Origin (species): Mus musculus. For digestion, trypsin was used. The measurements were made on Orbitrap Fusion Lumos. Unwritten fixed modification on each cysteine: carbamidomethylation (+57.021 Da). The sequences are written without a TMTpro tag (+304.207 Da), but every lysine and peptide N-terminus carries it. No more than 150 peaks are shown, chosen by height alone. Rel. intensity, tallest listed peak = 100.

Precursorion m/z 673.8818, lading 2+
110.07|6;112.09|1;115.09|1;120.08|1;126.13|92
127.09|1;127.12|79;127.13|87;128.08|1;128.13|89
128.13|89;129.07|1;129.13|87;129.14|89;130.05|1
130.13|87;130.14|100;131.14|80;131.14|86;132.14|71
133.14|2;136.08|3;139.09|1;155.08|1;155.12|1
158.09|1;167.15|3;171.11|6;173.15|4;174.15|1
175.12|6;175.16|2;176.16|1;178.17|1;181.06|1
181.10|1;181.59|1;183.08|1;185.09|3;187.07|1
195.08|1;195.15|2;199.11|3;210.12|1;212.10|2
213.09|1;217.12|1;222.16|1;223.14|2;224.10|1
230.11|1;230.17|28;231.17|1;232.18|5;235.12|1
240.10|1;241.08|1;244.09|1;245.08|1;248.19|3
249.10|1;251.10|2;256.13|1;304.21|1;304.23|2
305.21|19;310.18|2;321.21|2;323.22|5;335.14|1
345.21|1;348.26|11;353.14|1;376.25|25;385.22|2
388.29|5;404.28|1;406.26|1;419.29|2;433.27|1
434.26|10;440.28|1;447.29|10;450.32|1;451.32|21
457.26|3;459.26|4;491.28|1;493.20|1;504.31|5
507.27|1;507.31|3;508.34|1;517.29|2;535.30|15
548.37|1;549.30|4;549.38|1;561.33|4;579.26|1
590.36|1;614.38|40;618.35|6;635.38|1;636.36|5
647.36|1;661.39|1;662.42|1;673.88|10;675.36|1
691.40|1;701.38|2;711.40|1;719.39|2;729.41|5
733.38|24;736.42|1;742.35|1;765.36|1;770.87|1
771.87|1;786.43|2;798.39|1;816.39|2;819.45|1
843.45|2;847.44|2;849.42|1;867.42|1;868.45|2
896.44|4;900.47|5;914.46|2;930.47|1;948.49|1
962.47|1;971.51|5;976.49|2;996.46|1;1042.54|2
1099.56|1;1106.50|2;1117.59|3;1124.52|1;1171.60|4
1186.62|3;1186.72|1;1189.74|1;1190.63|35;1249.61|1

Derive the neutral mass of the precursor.
It comes to 1345.749 Da, via (m/z − 1.00728) × 2.

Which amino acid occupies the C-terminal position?
K = lysine.

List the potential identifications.
AAGGGN(deam)YK
Reliability: very high, 99%

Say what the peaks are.
tag reporter	126.13
tag reporter	127.12
tag reporter	127.13
tag reporter	128.13
tag reporter	128.13
tag reporter	129.13
tag reporter	129.14
tag reporter	130.13
tag reporter	130.14
tag reporter	131.14
tag reporter	131.14
tag reporter	132.14
tag reporter	133.14
imm(Y)	136.08
tag ion	305.21
a1+	348.26
b1+	376.25
a2+	419.29
b2+	447.29
y1+	451.32
b3+	504.31
b4+	561.33
a5+	590.36
y2+	614.38
b5+	618.35
p++	673.88
y3-H2O+	711.40
y3+	729.41
b6+	733.38
y4+	786.43
y5+	843.45
a7+	868.45
b7+	896.44
y6+	900.47
y7+	971.51

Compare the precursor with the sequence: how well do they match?
Since the calculated m/z is 673.8816, the error works out to +0.2 ppm.

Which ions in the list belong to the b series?
b1, b2, b3, b4, b5, b6 and b7.

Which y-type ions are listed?
y1, y2, y3, y4, y5, y6 and y7.